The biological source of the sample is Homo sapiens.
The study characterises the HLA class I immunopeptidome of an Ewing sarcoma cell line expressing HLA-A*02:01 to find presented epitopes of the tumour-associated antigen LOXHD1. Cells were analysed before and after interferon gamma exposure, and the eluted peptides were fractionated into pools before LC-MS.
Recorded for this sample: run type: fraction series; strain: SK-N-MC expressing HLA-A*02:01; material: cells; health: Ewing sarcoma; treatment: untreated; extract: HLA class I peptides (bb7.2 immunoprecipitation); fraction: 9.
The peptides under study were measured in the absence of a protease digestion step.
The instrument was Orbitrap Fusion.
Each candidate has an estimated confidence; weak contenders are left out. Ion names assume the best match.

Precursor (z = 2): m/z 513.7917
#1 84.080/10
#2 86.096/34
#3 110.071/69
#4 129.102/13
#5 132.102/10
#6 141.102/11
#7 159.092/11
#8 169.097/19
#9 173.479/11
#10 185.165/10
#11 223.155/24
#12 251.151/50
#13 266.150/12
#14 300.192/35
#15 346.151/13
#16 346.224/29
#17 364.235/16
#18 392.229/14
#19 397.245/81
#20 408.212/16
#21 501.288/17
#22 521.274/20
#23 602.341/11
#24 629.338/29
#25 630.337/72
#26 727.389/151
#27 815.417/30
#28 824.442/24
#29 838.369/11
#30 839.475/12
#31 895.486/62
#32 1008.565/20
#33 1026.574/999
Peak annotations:
86.096  imm L/I
110.071  imm H
132.102  y1
223.155  a2
251.151  b2
266.150  int. PPA
300.192  y3
346.224  b3-H2O
364.235  b3
397.245  y4
602.341  a5
630.337  b5
727.389  b6
824.442  b7
895.486  b8
1026.574  precursor
Peptide matches:
* HLLHEPPAL, very strong, 99%
Modified residues: none
Bond coverage: 6 of 8
Protein match: Trafficking protein particle complex subunit 11 (TRAPPC11, Q7Z392)
Protein's organism: Homo sapiens
Neutral mass: 1025.569 Da